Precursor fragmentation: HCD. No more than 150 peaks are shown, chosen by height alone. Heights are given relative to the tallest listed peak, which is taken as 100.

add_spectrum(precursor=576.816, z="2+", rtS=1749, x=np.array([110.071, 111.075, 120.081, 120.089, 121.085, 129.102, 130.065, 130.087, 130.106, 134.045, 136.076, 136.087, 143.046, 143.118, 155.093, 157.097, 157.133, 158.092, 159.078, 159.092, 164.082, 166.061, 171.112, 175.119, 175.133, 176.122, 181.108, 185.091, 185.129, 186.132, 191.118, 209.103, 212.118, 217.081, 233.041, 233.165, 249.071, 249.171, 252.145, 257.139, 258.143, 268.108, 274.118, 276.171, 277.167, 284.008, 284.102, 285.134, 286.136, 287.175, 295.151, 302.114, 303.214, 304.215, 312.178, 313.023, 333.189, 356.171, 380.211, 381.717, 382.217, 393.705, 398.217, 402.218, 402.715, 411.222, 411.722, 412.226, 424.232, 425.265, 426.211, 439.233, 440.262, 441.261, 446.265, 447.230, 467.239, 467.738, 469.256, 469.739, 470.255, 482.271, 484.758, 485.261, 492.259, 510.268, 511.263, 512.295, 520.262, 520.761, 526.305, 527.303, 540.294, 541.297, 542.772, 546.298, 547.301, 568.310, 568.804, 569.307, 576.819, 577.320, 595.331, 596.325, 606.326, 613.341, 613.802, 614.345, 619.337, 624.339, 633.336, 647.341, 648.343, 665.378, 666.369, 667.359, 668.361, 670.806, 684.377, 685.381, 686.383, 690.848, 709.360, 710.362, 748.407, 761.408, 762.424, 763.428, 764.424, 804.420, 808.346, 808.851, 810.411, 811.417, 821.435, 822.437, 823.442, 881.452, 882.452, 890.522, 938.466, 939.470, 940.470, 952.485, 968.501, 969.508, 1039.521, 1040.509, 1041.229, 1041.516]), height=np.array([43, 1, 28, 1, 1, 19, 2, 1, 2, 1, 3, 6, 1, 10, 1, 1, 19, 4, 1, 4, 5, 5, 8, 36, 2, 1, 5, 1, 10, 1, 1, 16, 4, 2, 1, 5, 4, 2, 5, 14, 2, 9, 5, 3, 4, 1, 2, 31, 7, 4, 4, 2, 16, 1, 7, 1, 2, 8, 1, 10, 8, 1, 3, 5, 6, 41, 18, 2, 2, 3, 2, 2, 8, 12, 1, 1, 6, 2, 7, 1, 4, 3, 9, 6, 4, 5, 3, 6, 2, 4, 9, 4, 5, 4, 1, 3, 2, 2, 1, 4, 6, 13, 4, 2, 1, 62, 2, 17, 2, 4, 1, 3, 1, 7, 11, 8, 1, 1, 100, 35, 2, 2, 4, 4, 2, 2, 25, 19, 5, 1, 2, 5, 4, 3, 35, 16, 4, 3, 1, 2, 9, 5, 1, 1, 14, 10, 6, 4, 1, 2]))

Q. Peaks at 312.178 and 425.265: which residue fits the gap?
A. The gap is 113.087, which matches leucine or isoleucine (L/I), residue mass 113.084.

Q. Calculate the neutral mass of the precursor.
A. 1151.617 Da = 2 × (m/z − 1.00728).

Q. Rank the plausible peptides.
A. ALFHASTLHR, confident, 99%

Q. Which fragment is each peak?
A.
| m/z | ion |
|---|---|
| 110.071 | immonium H |
| 111.075 | immonium H 13C |
| 120.081 | immonium F |
| 121.085 | immonium F 13C |
| 157.133 | a2 |
| 158.092 | y1-NH3 |
| 159.078 | int AS |
| 175.119 | y1 |
| 176.122 | y1 13C |
| 181.108 | int HA-CO |
| 185.129 | b2 |
| 186.132 | b2 13C |
| 209.103 | int HA |
| 257.139 | int FH-CO |
| 258.143 | int FH-CO 13C |
| 285.134 | int FH |
| 286.136 | int FH 13C |
| 295.151 | y2-NH3 |
| 312.178 | y2 |
| 356.171 | int FHA |
| 398.217 | int LFH |
| 402.218 | y7-H2O++ |
| 411.222 | y7++ |
| 411.722 | y7++ 13C |
| 412.226 | y7++ 13C2 |
| 425.265 | y3 |
| 439.233 | int STLH |
| 441.261 | a4 |
| 469.256 | b4 |
| 470.255 | b4 13C |
| 484.758 | y8++ |
| 485.261 | y8++ 13C |
| 512.295 | a5 |
| 526.305 | y4 |
| 540.294 | b5 |
| 541.297 | b5 13C |
| 576.819 | p++ |
| 595.331 | y5-H2O |
| 613.341 | y5 |
| 614.345 | y5 13C |
| 666.369 | y6-H2O |
| 684.377 | y6 |
| 685.381 | y6 13C |
| 686.383 | y6 13C2 |
| 821.435 | y7 |
| 822.437 | y7 13C |
| 823.442 | y7 13C2 |
| 968.501 | y8 |
| 969.508 | y8 13C |

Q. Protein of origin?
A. Eukaryotic translation initiation factor 3 subunit A (EIF3A, Q14152), residues 289 to 298.

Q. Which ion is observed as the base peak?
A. For m/z 684.377, the assignment is y6: the last 6 residues (ASTLHR), charge 1+.

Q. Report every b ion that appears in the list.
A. b2, b4 and b5.